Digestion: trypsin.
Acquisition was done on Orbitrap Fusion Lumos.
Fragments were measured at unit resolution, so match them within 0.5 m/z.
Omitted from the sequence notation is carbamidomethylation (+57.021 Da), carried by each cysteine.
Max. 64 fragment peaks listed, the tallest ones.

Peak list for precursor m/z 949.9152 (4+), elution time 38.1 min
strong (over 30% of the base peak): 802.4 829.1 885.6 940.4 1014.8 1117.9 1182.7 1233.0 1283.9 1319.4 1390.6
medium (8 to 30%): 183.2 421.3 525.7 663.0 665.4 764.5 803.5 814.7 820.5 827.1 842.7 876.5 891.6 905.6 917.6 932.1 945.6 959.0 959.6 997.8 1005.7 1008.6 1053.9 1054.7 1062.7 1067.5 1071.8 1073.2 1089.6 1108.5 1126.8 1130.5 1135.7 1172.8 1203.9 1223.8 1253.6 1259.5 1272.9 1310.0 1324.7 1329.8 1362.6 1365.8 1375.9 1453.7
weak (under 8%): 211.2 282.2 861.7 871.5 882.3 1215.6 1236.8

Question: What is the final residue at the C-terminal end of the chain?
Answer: R, arginine.

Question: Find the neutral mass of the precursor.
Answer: Result 3795.632 Da; calc: (m/z − 1.00728) × 4.

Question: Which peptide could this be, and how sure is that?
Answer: EADDIRDEADEMHELFVEAQEAADQHHEDFVR
Posterior probability: 99%

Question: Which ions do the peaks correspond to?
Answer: 183.2 b2-18, 211.2 y3^2+, 421.3 y3, 663.0 y11^2+, 665.4 y5, 764.5 b13^2+, 802.4 y6, 803.5 y6 M+1, 827.1 y14^2+, 829.1 b14^2+, 885.6 b15^2+, 891.6 y15^2+, 932.1 y16-18^2+, 940.4 y16^2+, 945.6 p-18^4+, 959.0 b16^2+, 1005.7 y17-18^2+, 1008.6 b17^2+, 1014.8 y17^2+, 1067.5 y8, 1073.2 b18^2+, 1108.5 b19^2+, 1130.5 b10, 1135.7 y19^2+, 1172.8 b20^2+, 1182.7 y9, 1253.6 y10, 1259.5 b11, 1272.9 b22^2+, 1324.7 y11, 1362.6 a12, 1365.8 b24^2+, 1390.6 b12, 1453.7 y12

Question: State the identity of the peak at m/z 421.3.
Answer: You are looking at y3 at m/z 421.3, which corresponds to the last 3 residues (FVR), charge 1+.

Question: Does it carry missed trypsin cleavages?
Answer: The number of missed sites is 1: after R6.

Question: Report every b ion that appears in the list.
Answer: b10, b11, b12, b13, b14, b15, b16, b17, b18, b19, b20, b22 and b24.